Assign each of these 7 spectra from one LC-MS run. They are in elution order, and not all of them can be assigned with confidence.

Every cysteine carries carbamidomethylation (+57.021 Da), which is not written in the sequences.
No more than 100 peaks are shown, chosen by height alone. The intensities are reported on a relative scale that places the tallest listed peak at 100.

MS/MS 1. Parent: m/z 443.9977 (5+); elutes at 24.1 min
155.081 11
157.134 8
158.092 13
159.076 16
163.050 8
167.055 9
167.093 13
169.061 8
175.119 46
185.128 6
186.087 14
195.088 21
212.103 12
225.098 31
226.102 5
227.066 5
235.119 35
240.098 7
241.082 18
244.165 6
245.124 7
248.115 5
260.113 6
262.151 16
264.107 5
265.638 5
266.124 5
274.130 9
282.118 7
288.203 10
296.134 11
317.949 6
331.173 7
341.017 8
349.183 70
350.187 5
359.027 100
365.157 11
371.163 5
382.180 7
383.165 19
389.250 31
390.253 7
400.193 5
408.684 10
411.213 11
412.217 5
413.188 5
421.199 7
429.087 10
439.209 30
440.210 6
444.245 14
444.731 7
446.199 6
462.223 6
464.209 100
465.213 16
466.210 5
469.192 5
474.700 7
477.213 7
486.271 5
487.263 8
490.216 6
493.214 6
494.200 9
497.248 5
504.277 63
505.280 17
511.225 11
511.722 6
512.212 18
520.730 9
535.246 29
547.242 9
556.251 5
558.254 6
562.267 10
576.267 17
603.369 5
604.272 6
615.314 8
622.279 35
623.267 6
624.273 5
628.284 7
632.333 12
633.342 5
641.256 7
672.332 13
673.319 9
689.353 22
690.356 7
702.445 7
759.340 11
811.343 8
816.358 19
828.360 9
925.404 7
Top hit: HPGFHQ[+0.9840]EDRASHGHSADSSR
ID confidence: 0.65
Lower-ranked matches: HPGFHQEDRASHGHSADSSR via the M+1 peak, probability 0.25
A deamidated peptide is hard to tell from a heavier isotope of the unmodified one.
Peak labels (top candidate): 464.209 -> y4, 349.183 -> y3, 175.119 -> y1, 235.119 -> b2, 622.279 -> y6, 225.098 -> internal-SH, 439.209 -> b4, 535.246 -> y5, 195.088 -> internal-HG, 816.358 -> y8, 512.212 -> y10-NH3²⁺, 576.267 -> b5, 159.076 -> internal-AS, 262.151 -> y2, 465.213 -> y4+i, 167.093 -> internal-HG-CO, 158.092 -> y1-NH3, 411.213 -> a4, 759.340 -> y7, 296.134 -> internal-ASH, 155.081 -> internal-PG, 408.684 -> y8²⁺, 547.242 -> y11-H2O²⁺, 274.130 -> b3-H2O, 520.730 -> y10²⁺, 245.124 -> y2-NH3, 477.213 -> y9²⁺, 421.199 -> b4-H2O, 331.173 -> y3-H2O, 282.118 -> internal-SHG, 440.210 -> b4+i, 623.267 -> b17³⁺, 446.199 -> y4-H2O, 558.254 -> b5-H2O, 604.272 -> y6-H2O, 556.251 -> y11²⁺, 412.217 -> a4+i, 350.187 -> y3+i, 226.102 -> internal-SH+i, 371.163 -> y11³⁺, 264.107 -> internal-SHG-H2O

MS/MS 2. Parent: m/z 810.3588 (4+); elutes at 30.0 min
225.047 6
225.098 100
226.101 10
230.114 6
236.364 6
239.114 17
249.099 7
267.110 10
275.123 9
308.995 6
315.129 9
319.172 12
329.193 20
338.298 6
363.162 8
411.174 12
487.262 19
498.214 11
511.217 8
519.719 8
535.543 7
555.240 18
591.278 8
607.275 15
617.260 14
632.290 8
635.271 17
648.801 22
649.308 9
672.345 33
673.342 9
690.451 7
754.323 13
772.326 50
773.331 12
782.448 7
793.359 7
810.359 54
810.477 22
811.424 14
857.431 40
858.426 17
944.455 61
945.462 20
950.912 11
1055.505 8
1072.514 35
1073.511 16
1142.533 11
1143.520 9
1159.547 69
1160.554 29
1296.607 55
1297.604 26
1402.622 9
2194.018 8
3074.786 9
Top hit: HSWSHHHEASTQ[+0.9840]ADSSRHSQSGQGQSAGPR
ID confidence: 0.50
Lower-ranked matches: HSWSHHHEASTQADSSRHSQSGQGQSAGPR via the M+1 peak, probability 0.40
A deamidated peptide is hard to tell from a heavier isotope of the unmodified one.
Peak labels (top candidate): 225.098 -> b2, 1159.547 -> y12, 944.455 -> y10, 1296.607 -> y13, 810.359 -> prec⁴⁺, 772.326 -> b6, 857.431 -> y9, 1072.514 -> y11, 672.345 -> y7, 1160.554 -> y12+i, 1297.604 -> y13+i, 648.801 -> y13²⁺, 329.193 -> y3, 945.462 -> y10+i, 487.262 -> y5, 555.240 -> b9²⁺, 635.271 -> b5, 239.114 -> internal-HE-CO, 1073.511 -> y11+i, 607.275 -> a5, 617.260 -> b5-H2O, 754.323 -> b6-H2O, 773.331 -> b6+i, 411.174 -> b3, 1142.533 -> y12-NH3, 498.214 -> b4, 267.110 -> internal-HE, 226.101 -> b2+i, 275.123 -> internal-HH, 649.308 -> y13²⁺+i, 519.719 -> b8²⁺, 1055.505 -> y11-NH3, 249.099 -> internal-HE-H2O

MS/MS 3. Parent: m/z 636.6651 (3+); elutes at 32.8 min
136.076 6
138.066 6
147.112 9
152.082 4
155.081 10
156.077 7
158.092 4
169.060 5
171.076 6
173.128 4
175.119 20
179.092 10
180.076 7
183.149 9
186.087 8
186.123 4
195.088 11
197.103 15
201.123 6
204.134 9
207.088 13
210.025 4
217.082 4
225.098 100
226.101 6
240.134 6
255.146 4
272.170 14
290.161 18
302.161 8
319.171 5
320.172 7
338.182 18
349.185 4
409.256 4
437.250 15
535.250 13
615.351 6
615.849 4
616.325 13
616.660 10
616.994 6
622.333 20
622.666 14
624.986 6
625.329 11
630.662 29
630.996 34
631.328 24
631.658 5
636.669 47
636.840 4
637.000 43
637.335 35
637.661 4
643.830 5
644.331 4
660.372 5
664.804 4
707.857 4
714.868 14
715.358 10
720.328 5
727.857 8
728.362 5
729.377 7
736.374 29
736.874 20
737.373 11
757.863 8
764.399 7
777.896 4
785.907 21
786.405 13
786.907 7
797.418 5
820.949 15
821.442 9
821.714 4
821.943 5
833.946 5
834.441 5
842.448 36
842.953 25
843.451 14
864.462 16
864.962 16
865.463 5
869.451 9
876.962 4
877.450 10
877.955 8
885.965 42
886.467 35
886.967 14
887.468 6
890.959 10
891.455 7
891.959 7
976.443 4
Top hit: HSLVGQGQSSGPRTSR[+0.9840]PR
ID confidence: 0.75
Lower-ranked matches: HSLVGQGQSSGPR[+0.9840]TSRPR, probability 0.15
These differ only in where the modification sits.
Peak labels (top candidate): 225.098 -> b2, 636.669 -> prec³⁺, 637.000 -> prec³⁺+i, 885.965 -> y17²⁺, 842.448 -> y16²⁺, 886.467 -> y17²⁺+i, 637.335 -> prec³⁺+2i, 630.996 -> prec-H2O³⁺+i, 736.374 -> y14²⁺, 630.662 -> prec-H2O³⁺, 842.953 -> y16²⁺+i, 631.328 -> prec-H2O³⁺+2i, 785.907 -> y15²⁺, 622.333 -> b6, 175.119 -> y1, 736.874 -> y14²⁺+i, 338.182 -> b3, 437.250 -> b4, 197.103 -> a2, 886.967 -> y17²⁺+2i, 843.451 -> y16²⁺+2i, 272.170 -> y2, 207.088 -> b2-H2O, 786.405 -> y15²⁺+i, 737.373 -> y14²⁺+2i, 877.450 -> y17-NH3²⁺, 155.081 -> internal-GP, 727.857 -> y14-NH3²⁺, 877.955 -> y17-NH3²⁺+i, 186.087 -> internal-GQ, 786.907 -> y15²⁺+2i, 320.172 -> b3-H2O, 201.123 -> internal-SL, 226.101 -> b2+i, 887.468 -> y17²⁺+3i, 631.658 -> prec-H2O³⁺+3i, 643.830 -> y12²⁺, 728.362 -> y14-NH3²⁺+i, 707.857 -> y13²⁺, 409.256 -> a4, 876.962 -> y17-H2O²⁺, 644.331 -> y12²⁺+i, 255.146 -> y2-NH3, 173.128 -> internal-SL-CO, 158.092 -> y1-NH3

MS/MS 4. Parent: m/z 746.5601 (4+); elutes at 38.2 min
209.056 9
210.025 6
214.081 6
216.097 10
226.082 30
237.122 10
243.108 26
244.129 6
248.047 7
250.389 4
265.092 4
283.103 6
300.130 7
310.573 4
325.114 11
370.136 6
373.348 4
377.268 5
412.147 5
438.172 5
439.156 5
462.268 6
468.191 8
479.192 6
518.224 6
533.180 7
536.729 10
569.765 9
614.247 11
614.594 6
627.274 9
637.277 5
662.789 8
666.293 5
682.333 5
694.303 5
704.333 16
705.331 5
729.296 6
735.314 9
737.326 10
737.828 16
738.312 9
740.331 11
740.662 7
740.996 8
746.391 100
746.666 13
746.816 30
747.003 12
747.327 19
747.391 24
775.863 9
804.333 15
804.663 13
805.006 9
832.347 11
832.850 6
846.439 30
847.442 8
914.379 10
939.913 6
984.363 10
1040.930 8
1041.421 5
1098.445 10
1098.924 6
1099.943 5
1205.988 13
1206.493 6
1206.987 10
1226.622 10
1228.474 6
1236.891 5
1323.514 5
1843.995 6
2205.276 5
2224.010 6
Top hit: NQGSSVSQDSDSQGHSEDSERW[+15.9949]SGSASR
ID confidence: 0.35
Lower-ranked matches: -
Peak labels: 226.082 -> b2-NH3, 243.108 -> b2, 804.333 -> y22³⁺, 1205.988 -> y22²⁺, 804.663 -> y22³⁺+i, 832.347 -> y15²⁺, 1206.987 -> y22²⁺+2i, 1098.445 -> y20²⁺, 914.379 -> y26³⁺, 216.097 -> internal-GSA, 569.765 -> y10²⁺, 627.274 -> y11²⁺, 735.314 -> y13²⁺, 1040.930 -> y19²⁺, 300.130 -> b3, 832.850 -> y15²⁺+i, 283.103 -> b3-NH3, 1206.493 -> y22²⁺+i, 370.136 -> b4-NH3

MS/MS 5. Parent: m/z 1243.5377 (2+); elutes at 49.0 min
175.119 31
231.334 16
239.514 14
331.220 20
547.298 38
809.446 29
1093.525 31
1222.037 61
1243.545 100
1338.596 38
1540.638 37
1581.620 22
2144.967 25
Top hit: RQ[+0.9840]GSSVSQDSDSEAYPEDSERR
ID confidence: 0.25
Lower-ranked matches: RQGSSVSQ[+0.9840]DSDSEAYPEDSERR, probability 0.20; RQGSSVSQDSDSEAYPEDSERR via the M+1 peak, probability 0.15
A deamidated peptide is hard to tell from a heavier isotope of the unmodified one.
Peak labels (top candidate): 1243.545 -> prec²⁺, 1338.596 -> y11, 547.298 -> y4, 175.119 -> y1, 1581.620 -> b15-NH3, 331.220 -> y2

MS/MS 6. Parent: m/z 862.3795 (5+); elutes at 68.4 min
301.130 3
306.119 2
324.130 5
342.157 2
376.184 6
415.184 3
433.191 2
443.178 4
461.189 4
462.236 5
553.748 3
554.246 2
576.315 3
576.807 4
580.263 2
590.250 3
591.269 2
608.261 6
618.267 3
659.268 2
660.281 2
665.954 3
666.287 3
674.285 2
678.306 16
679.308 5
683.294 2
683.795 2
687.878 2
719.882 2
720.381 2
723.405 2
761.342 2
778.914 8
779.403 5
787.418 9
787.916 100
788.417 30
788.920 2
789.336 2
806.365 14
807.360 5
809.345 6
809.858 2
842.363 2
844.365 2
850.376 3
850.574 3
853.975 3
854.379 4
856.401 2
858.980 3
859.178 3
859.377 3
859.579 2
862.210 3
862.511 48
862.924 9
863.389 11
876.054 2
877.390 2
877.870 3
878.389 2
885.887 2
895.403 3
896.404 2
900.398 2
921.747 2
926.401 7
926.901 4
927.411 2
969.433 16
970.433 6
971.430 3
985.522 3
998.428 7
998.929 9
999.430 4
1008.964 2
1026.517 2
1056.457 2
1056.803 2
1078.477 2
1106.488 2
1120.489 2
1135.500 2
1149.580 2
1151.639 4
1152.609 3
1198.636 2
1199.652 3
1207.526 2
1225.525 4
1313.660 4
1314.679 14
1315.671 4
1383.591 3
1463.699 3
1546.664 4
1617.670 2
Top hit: EHGHFSSLSQDSAYHSGIQSRGSPHSSSSYHYQSEGTER via the M+1 peak
ID confidence: 0.85
Lower-ranked matches: EHGHFSSLSQDSAYHSGIQ[+0.9840]SRGSPHSSSSYHYQSEGTER, probability 0.15
A deamidated peptide is hard to tell from a heavier isotope of the unmodified one.
Modifications: none; Formula: C180H260N58O67; Matched intensity: 34%; Order not shown by the fragments: E1-G3, S6-L8, S9-D11, S12-A13, G17-S20, G22-S23, S26-Y30, G36-R39
Peak labels (top candidate): 969.433 -> y8, 678.306 -> y6, 806.365 -> y7, 998.929 -> y18²⁺+i, 998.428 -> y18²⁺, 926.401 -> y16²⁺, 608.261 -> b5, 809.345 -> y14²⁺, 970.433 -> y8+i, 324.130 -> b3, 462.236 -> y4, 679.308 -> y6+i, 461.189 -> b4, 926.901 -> y16²⁺+i, 443.178 -> b4-H2O, 999.430 -> y18²⁺+2i, 1546.664 -> b14, 1225.525 -> b11, 553.748 -> y9²⁺, 877.870 -> y15²⁺, 590.250 -> b5-H2O, 666.287 -> y18³⁺+i, 971.430 -> y8+2i, 665.954 -> y18³⁺, 895.403 -> b8, 1383.591 -> b13, 878.389 -> b8-H2O+i, 683.294 -> b13-H2O²⁺, 580.263 -> a5, 927.411 -> y16²⁺+2i, 842.363 -> b15²⁺, 789.336 -> y7-NH3, 877.390 -> b8-H2O, 885.887 -> b16²⁺, 1106.488 -> y9, 1617.670 -> y14, 1078.477 -> b20²⁺, 342.157 -> internal-GHF, 896.404 -> b8+i, 683.795 -> b13-H2O²⁺+i, 1207.526 -> b11-H2O, 554.246 -> y9²⁺+i, 306.119 -> b3-H2O, 591.269 -> y5

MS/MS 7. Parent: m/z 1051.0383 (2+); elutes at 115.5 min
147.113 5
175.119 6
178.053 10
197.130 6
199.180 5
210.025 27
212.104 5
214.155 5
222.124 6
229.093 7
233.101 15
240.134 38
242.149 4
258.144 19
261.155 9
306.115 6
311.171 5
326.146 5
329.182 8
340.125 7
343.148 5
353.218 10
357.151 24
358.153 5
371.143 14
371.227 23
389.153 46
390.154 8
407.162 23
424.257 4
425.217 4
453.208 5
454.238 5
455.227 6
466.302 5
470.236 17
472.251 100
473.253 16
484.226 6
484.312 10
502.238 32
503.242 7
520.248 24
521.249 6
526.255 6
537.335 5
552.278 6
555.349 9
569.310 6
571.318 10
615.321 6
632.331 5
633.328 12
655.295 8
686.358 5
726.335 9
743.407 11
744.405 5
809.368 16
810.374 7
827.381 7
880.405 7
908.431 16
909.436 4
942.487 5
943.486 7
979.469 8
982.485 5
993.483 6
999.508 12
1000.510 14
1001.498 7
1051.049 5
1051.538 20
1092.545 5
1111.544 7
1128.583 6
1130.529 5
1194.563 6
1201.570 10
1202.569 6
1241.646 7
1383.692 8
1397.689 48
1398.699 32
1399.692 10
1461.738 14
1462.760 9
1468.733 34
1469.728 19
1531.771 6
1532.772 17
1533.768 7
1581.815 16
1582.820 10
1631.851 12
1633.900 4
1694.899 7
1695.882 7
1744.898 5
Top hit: NNQLVAGYLQGPN[+0.9840]VNLEEK
ID confidence: 0.90
Lower-ranked matches: -
Modifications: deamidation on N13; Formula: C91H145N25O32; Precursor mass error: +6.3 ppm; Matched intensity: 17%; Order not shown by the fragments: G7-Y8, P12-V14, N15-E18
Peak labels: 357.151 -> b3, 258.144 -> y2-H2O, 1532.772 -> y14, 470.236 -> b4, 1461.738 -> y13, 1000.510 -> y9, 1631.851 -> y15, 1533.768 -> y14+i, 1241.646 -> y11, 340.125 -> b3-NH3, 1111.544 -> y10-NH3, 229.093 -> b2, 943.486 -> y8, 1128.583 -> y10, 552.278 -> b5-NH3, 569.310 -> b5, 632.331 -> y5, 147.113 -> y1, 453.208 -> b4-NH3, 358.153 -> b3+i, 1744.898 -> y16, 982.485 -> y9-H2O

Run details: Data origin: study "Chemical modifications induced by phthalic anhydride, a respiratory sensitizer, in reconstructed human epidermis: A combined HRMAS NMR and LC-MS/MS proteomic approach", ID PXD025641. The origin of the sample is Homo sapiens. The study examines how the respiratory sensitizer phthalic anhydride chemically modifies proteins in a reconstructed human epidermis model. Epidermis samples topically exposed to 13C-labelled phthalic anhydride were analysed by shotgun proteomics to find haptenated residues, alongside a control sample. Protein digestion was performed with trypsin. Data were collected on Q Exactive HF.